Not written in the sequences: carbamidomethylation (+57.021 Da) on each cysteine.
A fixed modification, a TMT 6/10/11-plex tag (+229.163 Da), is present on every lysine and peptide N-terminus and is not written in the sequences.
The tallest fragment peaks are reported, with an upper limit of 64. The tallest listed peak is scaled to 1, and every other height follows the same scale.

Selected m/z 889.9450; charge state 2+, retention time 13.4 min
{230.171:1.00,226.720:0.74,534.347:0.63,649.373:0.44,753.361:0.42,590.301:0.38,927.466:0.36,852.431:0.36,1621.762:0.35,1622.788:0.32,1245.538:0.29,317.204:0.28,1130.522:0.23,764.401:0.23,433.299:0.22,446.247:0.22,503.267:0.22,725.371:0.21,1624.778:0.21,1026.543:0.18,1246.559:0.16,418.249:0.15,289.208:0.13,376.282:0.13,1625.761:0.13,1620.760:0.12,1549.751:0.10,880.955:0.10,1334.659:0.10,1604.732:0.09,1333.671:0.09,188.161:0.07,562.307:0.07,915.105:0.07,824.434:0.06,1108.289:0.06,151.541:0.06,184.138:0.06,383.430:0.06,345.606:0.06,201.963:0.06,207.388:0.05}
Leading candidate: SEGSYVYDDTGK - probable, 90%
Modified residues: only the fixed ones
Theoretical neutral mass: 1777.8776 Da
Matched intensity: 72%
Backbone bonds with an ion: 11 of 11
Residues the ladder does not order: none
Peak identities: 376.282 (y(1)), 433.299 (y(2)), 534.347 (y(3)), 649.373 (y(4)), 764.401 (y(5)), 927.466 (y(6)), 1026.543 (y(7)), 1333.671 (y(10)), 317.204 (b(1)), 446.247 (b(2)), 503.267 (b(3)), 590.301 (b(4)), 753.361 (b(5)), 852.431 (b(6)), 1130.522 (b(8)), 1245.538 (b(9)), 289.208 (a(1)), 418.249 (a(2)), 562.307 (a(4)), 725.371 (a(5)), 824.434 (a(6)), 880.955 (parent-18(2+)), 230.171 (cleaved tag), 1246.559 (b(9) 13C), 1334.659 (y(10) 13C)

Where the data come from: The sample comes from Arabidopsis thaliana. Protease: trypsin. The measurements used Q Exactive as the mass spectrometer and HCD for fragmentation.